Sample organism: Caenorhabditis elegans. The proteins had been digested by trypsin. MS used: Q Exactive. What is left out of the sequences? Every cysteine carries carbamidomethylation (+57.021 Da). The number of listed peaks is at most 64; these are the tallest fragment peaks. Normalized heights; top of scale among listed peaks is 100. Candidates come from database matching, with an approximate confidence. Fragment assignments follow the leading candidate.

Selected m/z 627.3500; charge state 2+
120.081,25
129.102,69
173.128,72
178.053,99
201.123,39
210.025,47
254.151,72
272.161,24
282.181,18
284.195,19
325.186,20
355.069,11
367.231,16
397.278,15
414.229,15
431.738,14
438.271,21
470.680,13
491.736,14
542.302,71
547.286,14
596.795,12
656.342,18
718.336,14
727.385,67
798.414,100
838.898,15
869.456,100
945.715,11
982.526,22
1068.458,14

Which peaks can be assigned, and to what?
542.302  y5
656.342  y6
727.385  y7
798.414  y8
869.456  y9
982.526  y10
272.161  b3
254.151  b3-H2O
367.231  b4-H2O
438.271  b5-H2O
173.128  int(SI-CO)
201.123  int(SI)

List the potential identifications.
ASILAAANPVNGR
ID confidence: 99%

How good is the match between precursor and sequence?
The m/z should be 627.3517 in theory, so the error is -2.7 ppm.

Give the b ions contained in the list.
b3.

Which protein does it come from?
DNA replication licensing factor mcm-6 (mcm-6, P34647), residues 498 to 510.

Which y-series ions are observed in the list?
y5, y6, y7, y8, y9 and y10.